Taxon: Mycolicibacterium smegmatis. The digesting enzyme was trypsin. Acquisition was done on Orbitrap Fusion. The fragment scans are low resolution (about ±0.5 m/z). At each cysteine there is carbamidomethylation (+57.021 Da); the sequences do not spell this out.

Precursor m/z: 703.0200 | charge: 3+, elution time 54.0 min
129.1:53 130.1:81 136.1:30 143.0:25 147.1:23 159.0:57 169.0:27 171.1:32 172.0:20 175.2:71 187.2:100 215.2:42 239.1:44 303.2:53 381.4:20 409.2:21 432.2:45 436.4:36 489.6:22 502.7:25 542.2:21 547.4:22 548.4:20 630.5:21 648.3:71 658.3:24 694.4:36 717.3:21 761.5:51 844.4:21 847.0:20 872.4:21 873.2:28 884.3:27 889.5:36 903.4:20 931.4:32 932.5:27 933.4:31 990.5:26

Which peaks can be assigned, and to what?
175.2: y1+ | 303.2: y2+ | 432.2: y3+ | 547.4: y4+ | 648.3: y5+ | 761.5: y6+ | 381.4: y6++ | 889.5: y7+ | 990.5: y8+ | 847.0: y13++ | 215.2: b2+ | 409.2: b7++ | 931.4: b8+ | 872.4: y7-NH3+ | 187.2: a2+ | 136.1: Imm-Y | 159.0: Imm-W

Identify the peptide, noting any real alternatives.
TLVTHTYDWTQLTDEKR (confidence 99%)

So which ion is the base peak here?
Peak m/z 187.2 -> a2+: the first 2 residues (TL), charge 1+, minus CO.